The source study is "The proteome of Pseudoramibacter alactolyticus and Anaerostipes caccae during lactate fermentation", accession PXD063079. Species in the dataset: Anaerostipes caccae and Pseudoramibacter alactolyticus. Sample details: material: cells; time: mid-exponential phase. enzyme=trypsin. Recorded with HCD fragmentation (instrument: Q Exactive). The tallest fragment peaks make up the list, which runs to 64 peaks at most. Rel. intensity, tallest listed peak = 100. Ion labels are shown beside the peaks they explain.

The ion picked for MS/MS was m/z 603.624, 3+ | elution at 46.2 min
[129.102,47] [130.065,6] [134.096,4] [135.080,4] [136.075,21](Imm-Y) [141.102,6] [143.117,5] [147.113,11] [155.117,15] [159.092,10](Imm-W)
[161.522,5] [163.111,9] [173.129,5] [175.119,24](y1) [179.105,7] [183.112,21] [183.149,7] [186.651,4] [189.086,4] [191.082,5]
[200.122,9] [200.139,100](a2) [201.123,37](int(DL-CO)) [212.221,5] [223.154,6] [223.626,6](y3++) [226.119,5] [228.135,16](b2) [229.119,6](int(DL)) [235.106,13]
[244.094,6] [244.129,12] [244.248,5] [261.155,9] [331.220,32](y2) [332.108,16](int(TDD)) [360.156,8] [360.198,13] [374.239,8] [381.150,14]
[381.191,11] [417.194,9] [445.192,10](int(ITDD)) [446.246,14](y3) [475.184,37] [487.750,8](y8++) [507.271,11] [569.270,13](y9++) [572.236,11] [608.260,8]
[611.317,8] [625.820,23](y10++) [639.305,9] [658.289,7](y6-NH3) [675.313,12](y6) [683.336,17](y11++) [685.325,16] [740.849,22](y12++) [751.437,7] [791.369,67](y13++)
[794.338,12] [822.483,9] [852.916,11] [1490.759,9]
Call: NITDDLYWIGGN(deam)DRR (0.99)
Modifications: deamidation on N12
Molecular formula: C78H117N23O27
Calculated mass: 1807.8489 Da
Share of listed intensity explained: 51%
Backbone bonds with an ion: 10 of 14
Protein match: Metallo-beta-lactamase domain protein (ANACAC_01512, B0MD69)
Location: 6-20